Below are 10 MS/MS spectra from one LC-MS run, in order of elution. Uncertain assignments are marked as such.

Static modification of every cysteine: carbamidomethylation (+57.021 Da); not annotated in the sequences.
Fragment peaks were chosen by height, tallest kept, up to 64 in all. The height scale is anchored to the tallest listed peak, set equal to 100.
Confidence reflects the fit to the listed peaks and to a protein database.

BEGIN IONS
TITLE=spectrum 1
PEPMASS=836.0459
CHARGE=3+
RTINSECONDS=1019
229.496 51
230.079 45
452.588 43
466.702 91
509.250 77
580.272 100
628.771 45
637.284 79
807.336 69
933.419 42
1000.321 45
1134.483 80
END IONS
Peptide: NN[+0.9840]IHHSNNINNVNNVNCGDDVK
Confidence in the match: 30%
Other possibilities: N[+0.9840]NIHHSNNINNVNNVNCGDDVK (prob. 20%); NNIHHSNN[+0.9840]INNVNNVNCGDDVK (prob. 20%); NNIHHSN[+0.9840]NINNVNNVNCGDDVK (prob. 10%); something else (prob. 20%)
Ions assigned (top candidate): 230.08 -> b2; 466.70 -> b8^2+; 580.27 -> b10^2+; 628.77 -> b11-NH3^2+; 637.28 -> b11^2+; 807.34 -> y7; 1134.48 -> y10

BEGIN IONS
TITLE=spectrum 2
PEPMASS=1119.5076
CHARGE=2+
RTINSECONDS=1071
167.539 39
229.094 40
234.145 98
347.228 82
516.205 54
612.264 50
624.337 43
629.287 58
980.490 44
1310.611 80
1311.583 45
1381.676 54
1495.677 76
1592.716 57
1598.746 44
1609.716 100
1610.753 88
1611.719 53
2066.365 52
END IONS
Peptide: ADTNNINNASQN[+0.9840]NQNNYISK
Confidence in the match: 60%
Other possibilities: ADTNNINNASQNNQN[+0.9840]NYISK (prob. 15%); ADTNNINNASQNN[+0.9840]QNNYISK (prob. 5%); something else (prob. 20%)
Ions assigned (top candidate): 229.09 -> internal-NN; 234.15 -> y2; 347.23 -> y3; 516.21 -> b5; 612.26 -> b6-NH3; 624.34 -> y5; 629.29 -> b6; 980.49 -> y8; 1310.61 -> y11; 1495.68 -> y13; 1592.72 -> y14-NH3; 1609.72 -> y14

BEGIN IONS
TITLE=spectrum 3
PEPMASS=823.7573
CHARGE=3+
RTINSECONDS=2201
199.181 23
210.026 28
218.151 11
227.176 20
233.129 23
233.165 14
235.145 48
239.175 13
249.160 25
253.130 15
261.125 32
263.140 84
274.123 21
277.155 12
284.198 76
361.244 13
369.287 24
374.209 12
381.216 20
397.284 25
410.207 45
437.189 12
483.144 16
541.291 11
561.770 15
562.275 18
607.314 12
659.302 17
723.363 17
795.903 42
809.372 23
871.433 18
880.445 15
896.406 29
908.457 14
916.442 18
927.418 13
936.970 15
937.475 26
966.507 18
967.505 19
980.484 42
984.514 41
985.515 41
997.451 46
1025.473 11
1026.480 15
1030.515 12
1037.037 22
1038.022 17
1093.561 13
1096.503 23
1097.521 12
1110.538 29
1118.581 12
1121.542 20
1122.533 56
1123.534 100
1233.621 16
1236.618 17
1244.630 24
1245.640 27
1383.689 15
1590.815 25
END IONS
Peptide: YIEVHQTLPYILTSSDDMTIK at M+2
Confidence in the match: 99%
Ions assigned: 249.16 -> a2; 277.16 -> b2; 361.24 -> y3; 374.21 -> internal-LPY; 541.29 -> b9^2+; 607.31 -> y5; 809.37 -> y7; 871.43 -> b7; 896.41 -> y8; 966.51 -> b8-H2O; 967.51 -> b8-H2O isotope; 984.51 -> b8; 985.52 -> b8 isotope; 997.45 -> y9; 1110.54 -> y10; 1244.63 -> b10; 1245.64 -> b10 isotope

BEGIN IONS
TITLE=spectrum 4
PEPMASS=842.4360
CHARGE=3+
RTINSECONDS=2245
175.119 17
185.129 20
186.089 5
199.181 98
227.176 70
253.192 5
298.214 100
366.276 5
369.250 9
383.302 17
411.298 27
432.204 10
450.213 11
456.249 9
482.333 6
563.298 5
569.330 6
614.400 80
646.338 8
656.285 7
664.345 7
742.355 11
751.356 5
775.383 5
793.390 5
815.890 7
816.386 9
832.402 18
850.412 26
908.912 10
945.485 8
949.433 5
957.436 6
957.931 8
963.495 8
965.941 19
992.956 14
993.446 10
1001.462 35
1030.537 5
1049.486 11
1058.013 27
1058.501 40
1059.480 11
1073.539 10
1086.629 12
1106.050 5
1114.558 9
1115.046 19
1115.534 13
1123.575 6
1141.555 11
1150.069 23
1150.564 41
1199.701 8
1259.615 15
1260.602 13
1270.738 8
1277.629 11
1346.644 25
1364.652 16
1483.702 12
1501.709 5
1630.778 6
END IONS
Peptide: no reliable match

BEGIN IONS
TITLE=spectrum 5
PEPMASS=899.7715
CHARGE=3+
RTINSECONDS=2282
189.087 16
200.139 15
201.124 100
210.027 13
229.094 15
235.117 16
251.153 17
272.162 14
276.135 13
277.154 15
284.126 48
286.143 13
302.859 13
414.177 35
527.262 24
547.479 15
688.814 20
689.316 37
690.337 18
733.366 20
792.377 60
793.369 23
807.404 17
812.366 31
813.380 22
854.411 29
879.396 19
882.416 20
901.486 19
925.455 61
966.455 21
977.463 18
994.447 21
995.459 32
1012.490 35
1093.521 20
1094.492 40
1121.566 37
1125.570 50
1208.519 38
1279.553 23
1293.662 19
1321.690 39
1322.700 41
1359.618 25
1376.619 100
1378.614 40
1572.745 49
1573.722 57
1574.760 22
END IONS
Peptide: SIANNVEFHLPVPADVDSPHFQTY
Confidence in the match: 90%
Ions assigned: 201.12 -> b2; 272.16 -> b3; 284.13 -> internal-PAD; 286.14 -> internal-ADV; 414.18 -> internal-EFH; 527.26 -> internal-EFHL; 688.81 -> y12^2+; 792.38 -> y6; 879.40 -> y7; 995.46 -> b9-NH3; 1012.49 -> b9; 1125.57 -> b10; 1208.52 -> y10; 1279.55 -> y11; 1321.69 -> b12; 1322.70 -> b12 isotope; 1376.62 -> y12; 1572.75 -> y14

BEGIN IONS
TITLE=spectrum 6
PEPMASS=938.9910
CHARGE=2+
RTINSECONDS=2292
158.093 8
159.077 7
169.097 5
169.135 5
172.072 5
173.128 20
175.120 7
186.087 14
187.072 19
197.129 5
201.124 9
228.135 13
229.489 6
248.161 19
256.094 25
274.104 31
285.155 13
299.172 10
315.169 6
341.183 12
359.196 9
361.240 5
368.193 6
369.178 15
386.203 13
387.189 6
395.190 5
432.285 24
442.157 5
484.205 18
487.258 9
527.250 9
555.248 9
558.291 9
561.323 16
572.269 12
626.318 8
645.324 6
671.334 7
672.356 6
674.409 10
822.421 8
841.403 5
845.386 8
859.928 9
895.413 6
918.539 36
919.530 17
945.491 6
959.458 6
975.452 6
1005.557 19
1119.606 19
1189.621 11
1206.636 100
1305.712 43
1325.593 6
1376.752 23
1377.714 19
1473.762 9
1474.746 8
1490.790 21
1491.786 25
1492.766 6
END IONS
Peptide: GESINAVSNSPFLEALTK
Confidence in the match: 99%
Ions assigned: 158.09 -> internal-NA-CO; 159.08 -> a2; 173.13 -> internal-SI-CO; 186.09 -> internal-NA; 187.07 -> b2; 201.12 -> internal-SI; 228.14 -> internal-IN; 248.16 -> y2; 256.09 -> b3-H2O; 274.10 -> b3; 285.16 -> internal-NAV; 299.17 -> internal-INA; 315.17 -> internal-SIN; 359.20 -> a4; 361.24 -> y3; 369.18 -> b4-H2O; 386.20 -> internal-SINA; 387.19 -> b4; 432.29 -> y4; 484.21 -> b5-NH3; 487.26 -> internal-PFLE; 555.25 -> b6-NH3; 558.29 -> internal-PFLEA; 561.32 -> y5; 572.27 -> b6; 671.33 -> b7; 674.41 -> y6; 918.54 -> y8; 959.46 -> b10; 1005.56 -> y9; 1119.61 -> y10; 1189.62 -> y11-NH3; 1206.64 -> y11; 1305.71 -> y12; 1376.75 -> y13; 1473.76 -> y14-NH3; 1490.79 -> y14; 1491.79 -> y14 isotope

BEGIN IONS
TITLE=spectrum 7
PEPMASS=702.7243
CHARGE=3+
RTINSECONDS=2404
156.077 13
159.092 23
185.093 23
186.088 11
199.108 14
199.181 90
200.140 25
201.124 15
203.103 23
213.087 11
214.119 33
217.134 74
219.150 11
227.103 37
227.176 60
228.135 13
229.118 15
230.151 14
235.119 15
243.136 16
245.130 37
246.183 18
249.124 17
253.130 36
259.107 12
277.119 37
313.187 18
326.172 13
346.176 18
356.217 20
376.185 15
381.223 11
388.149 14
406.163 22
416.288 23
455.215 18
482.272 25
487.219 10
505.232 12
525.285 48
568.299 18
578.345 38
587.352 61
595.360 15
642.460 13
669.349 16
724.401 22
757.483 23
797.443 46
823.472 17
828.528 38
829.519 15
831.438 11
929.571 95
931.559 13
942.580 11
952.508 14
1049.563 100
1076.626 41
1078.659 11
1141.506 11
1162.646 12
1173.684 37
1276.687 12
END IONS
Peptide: LLEFEVVNIPEVEITKPH
Confidence in the match: 99%
Ions assigned: 156.08 -> y1; 199.18 -> a2; 227.18 -> b2; 235.12 -> y2-H2O; 253.13 -> y2; 313.19 -> internal-VVN; 326.17 -> internal-PEV; 356.22 -> b3; 376.19 -> internal-FEV; 381.22 -> y3; 388.15 -> internal-EFE-H2O; 406.16 -> internal-EFE; 455.22 -> internal-PEVE; 482.27 -> y4; 505.23 -> internal-EFEV; 525.29 -> y9^2+; 568.30 -> internal-PEVEI; 595.36 -> y5; 669.35 -> internal-PEVEIT; 724.40 -> y6; 823.47 -> y7; 952.51 -> y8; 1049.56 -> y9; 1162.65 -> y10; 1276.69 -> y11

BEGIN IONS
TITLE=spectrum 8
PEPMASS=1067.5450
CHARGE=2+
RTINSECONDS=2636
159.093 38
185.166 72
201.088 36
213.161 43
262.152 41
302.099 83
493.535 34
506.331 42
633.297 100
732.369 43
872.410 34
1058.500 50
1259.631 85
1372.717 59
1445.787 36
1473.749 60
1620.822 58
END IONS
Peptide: IVN[+0.9840]GEFTLTDTYCIFVIK
Confidence in the match: 90%
Ions assigned: 185.17 -> a2; 213.16 -> b2; 302.10 -> internal-N[+0.9840]GE; 506.33 -> y4; 1259.63 -> y10; 1372.72 -> y11; 1473.75 -> y12; 1620.82 -> y13

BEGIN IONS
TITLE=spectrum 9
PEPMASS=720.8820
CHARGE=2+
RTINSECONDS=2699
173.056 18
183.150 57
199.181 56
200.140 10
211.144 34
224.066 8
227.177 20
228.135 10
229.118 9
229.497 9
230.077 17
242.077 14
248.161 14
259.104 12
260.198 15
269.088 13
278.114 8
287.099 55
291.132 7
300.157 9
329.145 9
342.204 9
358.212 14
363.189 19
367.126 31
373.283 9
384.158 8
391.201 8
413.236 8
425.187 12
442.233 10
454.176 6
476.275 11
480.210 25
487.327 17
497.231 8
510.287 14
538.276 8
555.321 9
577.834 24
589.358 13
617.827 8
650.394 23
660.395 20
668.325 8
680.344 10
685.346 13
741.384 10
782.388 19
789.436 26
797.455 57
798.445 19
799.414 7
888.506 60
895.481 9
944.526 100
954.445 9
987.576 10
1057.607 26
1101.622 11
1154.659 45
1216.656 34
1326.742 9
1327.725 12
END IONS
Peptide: N[+0.9840]GNPLFFYNILK
Confidence in the match: 90%
Ions assigned: 173.06 -> b2; 183.15 -> internal-PL-CO; 199.18 -> internal-IL-CO; 200.14 -> internal-NI-CO; 211.14 -> internal-PL; 227.18 -> internal-IL; 228.14 -> internal-NI; 259.10 -> a3; 260.20 -> y2; 269.09 -> b3-H2O; 278.11 -> internal-YN; 287.10 -> b3; 358.21 -> internal-PLF; 367.13 -> b4-NH3; 373.28 -> y3; 384.16 -> b4; 391.20 -> internal-YNI; 480.21 -> b5-NH3; 487.33 -> y4; 497.23 -> b5; 577.83 -> y9^2+; 650.39 -> y5; 782.39 -> internal-PLFFYN; 797.46 -> y6; 944.53 -> y7; 954.45 -> b8; 1057.61 -> y8; 1154.66 -> y9

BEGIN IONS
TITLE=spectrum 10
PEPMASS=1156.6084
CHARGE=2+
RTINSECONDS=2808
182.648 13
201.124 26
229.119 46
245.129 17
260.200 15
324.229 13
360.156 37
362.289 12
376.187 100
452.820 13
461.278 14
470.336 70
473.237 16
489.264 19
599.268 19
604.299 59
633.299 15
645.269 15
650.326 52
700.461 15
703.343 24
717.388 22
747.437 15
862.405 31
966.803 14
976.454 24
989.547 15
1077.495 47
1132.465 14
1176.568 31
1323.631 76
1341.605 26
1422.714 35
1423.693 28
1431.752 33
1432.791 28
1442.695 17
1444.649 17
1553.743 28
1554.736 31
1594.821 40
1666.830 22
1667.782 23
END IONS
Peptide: DIFLDIYSNLQNQYNPLLK at M+1
Confidence in the match: 99%
Ions assigned: 201.12 -> a2; 229.12 -> b2; 260.20 -> y2; 324.23 -> internal-PLL; 376.19 -> b3; 461.28 -> a4; 470.34 -> y4; 489.26 -> b4; 604.30 -> b5; 717.39 -> b6; 747.44 -> y6; 989.55 -> y8; 1431.75 -> y12; 1594.82 -> y13

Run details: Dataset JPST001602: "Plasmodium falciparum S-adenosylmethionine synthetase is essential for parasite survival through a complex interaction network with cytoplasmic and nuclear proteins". Protein digestion was performed with trypsin. Peptides were fragmented with HCD.